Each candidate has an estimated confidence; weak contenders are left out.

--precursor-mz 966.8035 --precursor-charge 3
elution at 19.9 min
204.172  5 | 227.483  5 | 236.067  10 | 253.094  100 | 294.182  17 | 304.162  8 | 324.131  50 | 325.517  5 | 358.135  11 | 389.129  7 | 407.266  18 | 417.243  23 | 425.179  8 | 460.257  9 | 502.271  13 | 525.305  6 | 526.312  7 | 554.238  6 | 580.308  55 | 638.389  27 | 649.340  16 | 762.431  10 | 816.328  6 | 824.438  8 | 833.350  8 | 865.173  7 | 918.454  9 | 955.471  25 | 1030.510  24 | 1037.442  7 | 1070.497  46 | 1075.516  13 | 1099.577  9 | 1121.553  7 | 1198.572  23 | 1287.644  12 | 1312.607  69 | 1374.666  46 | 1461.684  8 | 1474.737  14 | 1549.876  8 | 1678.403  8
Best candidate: LPSNLLFENATSDAINQDMMLYIER
Confidence in the match: tentative
Next best: LPSNLLFENATSDAINQDMMLYLER [tentative]
I/L variants: identical fragment masses.
Precursor neutral mass: 2897.389 Da
Fragment assignments (first sequence): 1312.607 = y10, 580.308 = y4, 1070.497 = y8, 638.389 = b6, 955.471 = y7, 417.243 = y3, 1198.572 = y9, 1287.644 = b12, 358.135 = int(NQD), 1099.577 = b10, 304.162 = y2, 824.438 = y6, 525.305 = b5

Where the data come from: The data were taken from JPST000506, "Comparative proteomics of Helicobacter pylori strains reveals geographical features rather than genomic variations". Recorded for this sample: organism: Helicobacter pylori. The proteins underwent trypsin digestion.